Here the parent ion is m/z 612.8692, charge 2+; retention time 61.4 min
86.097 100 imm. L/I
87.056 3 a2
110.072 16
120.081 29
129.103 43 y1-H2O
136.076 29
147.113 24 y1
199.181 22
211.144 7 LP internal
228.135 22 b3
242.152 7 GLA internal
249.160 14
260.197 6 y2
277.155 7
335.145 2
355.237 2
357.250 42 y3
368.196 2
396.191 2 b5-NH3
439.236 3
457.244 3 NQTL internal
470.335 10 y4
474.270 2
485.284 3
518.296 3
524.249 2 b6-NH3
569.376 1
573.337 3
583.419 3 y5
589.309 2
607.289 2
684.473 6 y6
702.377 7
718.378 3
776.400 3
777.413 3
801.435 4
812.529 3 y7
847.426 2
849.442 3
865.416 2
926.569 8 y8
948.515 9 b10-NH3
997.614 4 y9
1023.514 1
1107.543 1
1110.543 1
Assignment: GGLANQTLLPLK (0.99)
Modified residues: none; Chemical formula: C55H97N15O16; Theoretical neutral mass: 1223.7238 Da; Source protein: Histone-lysine N-methyltransferase, H3 lysine-36 specific (Nsd1, O88491); Observed mass: 1223.724 Da; Order not shown by the fragments: G1-L3
Probably co-isolated: LIQLMEEIM[Oxidation]AEKENK (3+, m/z 612.31): b3 355.237, y4 518.296, y6 718.378, y9 1107.543

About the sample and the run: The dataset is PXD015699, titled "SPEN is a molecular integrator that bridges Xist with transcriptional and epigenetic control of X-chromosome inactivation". Source species: Mus musculus. Sample details: material: nuclear extract; extract: GFP-trap immunoprecipitate. Enzyme: trypsin. Instrument = Q Exactive HF-X; fragmentation = HCD.